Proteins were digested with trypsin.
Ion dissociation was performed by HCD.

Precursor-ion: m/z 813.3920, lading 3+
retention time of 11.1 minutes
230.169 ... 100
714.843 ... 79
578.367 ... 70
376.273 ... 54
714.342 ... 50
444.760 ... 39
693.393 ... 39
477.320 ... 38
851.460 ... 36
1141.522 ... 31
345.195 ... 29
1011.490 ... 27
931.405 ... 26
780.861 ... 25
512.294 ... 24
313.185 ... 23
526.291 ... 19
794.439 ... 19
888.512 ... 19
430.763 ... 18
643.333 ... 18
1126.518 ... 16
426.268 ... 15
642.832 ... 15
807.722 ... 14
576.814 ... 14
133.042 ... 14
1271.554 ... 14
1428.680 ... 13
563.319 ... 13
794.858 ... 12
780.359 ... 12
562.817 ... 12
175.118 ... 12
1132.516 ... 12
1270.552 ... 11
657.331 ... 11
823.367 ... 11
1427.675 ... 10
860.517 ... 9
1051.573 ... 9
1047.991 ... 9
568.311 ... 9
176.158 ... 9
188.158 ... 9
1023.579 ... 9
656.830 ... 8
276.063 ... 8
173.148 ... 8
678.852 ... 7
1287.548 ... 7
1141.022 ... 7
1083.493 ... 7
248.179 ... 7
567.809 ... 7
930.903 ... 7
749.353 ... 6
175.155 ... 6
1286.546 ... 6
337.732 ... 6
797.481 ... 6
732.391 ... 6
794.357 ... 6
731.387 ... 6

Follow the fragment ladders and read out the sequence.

Precursor m/z = 813.3920, charge = 3+, neutral mass = 2437.154 Da.

Starting from water plus a proton (19.018), the y series reads from the C-terminus:
y1 376.273: +357.255 = K(+229.16)
y2 477.320: +101.047 = T
y3 578.367: +101.047 = T
y4 693.393: +115.026 = D
y5 794.439: +101.046 = T
y6 851.460: +57.021 = G
y7 1011.490: +160.030 = C(+57.02)
y8 1126.518: +115.028 = D
y9 1286.546: +160.028 = C(+57.02)
From the end of the y ladder to the whole peptide (MH+): 1151.62 = a stretch of undetermined residues

b ladder, starting at 1.007 for a proton, read from the N-terminus:
b1 345.195: +344.188 = D with the terminal +229.16
b 888.512: +543.317 = a stretch of undetermined residues
b 1051.573: +163.061 = Y
b 1427.675: +376.102 = a stretch of undetermined residues

b 1051.573 plus y 1286.546 differs from the neutral mass plus two protons by 101.05 = T

That gives [+229.1629]-D(543.317 Da)YTC[+57.0215]DC[+57.0215]GTDTTK[+229.1629]; these steps do not settle the rest.

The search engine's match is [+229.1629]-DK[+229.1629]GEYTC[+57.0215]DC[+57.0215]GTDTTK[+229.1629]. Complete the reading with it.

543.317: K[+229.1629]GE, 543.322 by calculation
The whole peptide comes to 2437.171 Da, against 2437.154 measured.

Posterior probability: 0.99
Fragment assignments: 133.04 is immonium C(cam), 230.17 is cleaved tag, 276.06 is C[+57.0215]D internal, 345.20 is b1, 376.27 is y1, 444.76 is b4 2+, 477.32 is y2, 526.29 is b5 2+, 567.81 is b6-H2O 2+, 568.31 is b6-H2O 2+ isotope, 576.81 is b6 2+, 578.37 is y3, 656.83 is b7 2+, 657.33 is b7 2+ isotope, 693.39 is y4, 714.34 is b8 2+, 714.84 is b8 2+ isotope, 794.36 is b9 2+, 794.44 is y5, 807.72 is precursor-NH3 3+, 851.46 is y6, 860.52 is a4, 888.51 is b4, 930.90 is b12 2+, 1011.49 is y7, 1023.58 is a5, 1051.57 is b5, 1126.52 is y8, 1286.55 is y9, 1287.55 is y9 isotope, 1427.68 is b8, 1428.68 is b8 isotope